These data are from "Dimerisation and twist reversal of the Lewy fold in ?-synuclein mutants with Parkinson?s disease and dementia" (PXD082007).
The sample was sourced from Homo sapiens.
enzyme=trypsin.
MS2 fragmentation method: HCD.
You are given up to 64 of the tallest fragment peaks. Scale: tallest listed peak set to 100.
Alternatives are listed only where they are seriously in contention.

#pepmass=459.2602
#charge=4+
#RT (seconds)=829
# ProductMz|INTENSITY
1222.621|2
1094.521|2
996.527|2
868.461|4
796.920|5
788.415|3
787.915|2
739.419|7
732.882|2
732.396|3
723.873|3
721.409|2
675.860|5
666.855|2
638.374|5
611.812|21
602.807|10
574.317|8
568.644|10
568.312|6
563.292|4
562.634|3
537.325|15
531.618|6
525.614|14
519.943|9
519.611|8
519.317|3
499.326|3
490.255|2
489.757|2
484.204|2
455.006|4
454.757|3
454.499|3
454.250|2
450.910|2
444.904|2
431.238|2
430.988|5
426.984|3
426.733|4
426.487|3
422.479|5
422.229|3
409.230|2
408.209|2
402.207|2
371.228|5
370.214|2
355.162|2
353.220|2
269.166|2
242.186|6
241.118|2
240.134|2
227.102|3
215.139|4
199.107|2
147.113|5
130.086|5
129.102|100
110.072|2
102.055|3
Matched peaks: 147.113 y1 +K | 537.325 y4 +PRH | 269.166 y4++ | 638.374 y5 +T | 739.419 y6 +T | 370.214 y6++ | 868.461 y7 +E | 996.527 y8 +Q | 563.292 y9++ +E | 1222.621 y10 +P | 611.812 y10++ | 408.209 y10+++ | 675.860 y11++ +K | 450.910 y11+++ | 732.396 y12++ +L | 796.920 y13++ +E | 531.618 y13+++ | 574.317 y14+++ +K | 430.988 y14++++ | 242.186 b2 +IK | 371.228 b3 +E | 129.102 y1-H2O | 130.086 y1-NH3 | 519.317 y4-H2O | 721.409 y6-H2O | 489.757 y8-H2O++ | 490.255 y8-NH3++ | 602.807 y10-H2O++ | 666.855 y11-H2O++ | 787.915 y13-H2O++ | 788.415 y13-NH3++ | 353.220 b3-H2O | 454.757 prec-H2O++++ | 455.006 prec-NH3++++ | 199.107 internal-TP | 227.102 internal-PE | 355.162 internal-PEQ | 484.204 internal-PEQE | 499.326 internal-KELK | 102.055 imm. E | 110.072 imm. H | 431.238 y14++++ iso1
Rank 1: IKELKPEQETTPRHK (prob. 0.99)
Molecular formula: C80H136N24O25
Precursor mass error: +0.5 ppm
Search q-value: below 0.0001
Observed mass: 1833.012 Da